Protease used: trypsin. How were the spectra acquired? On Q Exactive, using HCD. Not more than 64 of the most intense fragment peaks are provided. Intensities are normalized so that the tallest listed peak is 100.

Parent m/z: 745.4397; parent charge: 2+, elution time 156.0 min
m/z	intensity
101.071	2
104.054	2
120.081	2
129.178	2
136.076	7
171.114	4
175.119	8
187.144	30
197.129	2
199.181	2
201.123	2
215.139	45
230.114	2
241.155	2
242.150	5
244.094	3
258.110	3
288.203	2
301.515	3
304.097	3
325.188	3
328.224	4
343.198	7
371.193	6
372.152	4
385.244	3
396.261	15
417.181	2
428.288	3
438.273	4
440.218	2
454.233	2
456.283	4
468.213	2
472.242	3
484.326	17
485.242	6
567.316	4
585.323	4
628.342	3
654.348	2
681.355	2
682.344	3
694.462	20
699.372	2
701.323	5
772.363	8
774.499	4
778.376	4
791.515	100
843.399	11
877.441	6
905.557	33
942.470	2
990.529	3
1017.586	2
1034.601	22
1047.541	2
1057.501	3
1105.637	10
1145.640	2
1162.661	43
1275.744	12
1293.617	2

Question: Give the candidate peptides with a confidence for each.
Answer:
1) TLIGAENPPLPVLR | 0.99

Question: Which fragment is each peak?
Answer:
171.114,int(IG)
175.119,y1
187.144,a2
197.129,b2-H2O
215.139,b2
242.150,int(IGA)
244.094,int(EN)
258.110,int(GAE)
288.203,y2
328.224,b3
371.193,int(IGAE)
372.152,int(GAEN)
385.244,b4
396.261,y7++
428.288,a5
438.273,b5-H2O
456.283,b5
484.326,y4
567.316,b6-H2O
585.323,b6
681.355,b7-H2O
682.344,b7-NH3
694.462,y6
699.372,b7
791.515,y7
905.557,y8
1034.601,y9
1105.637,y10
1145.640,y11-NH3
1162.661,y11
1275.744,y12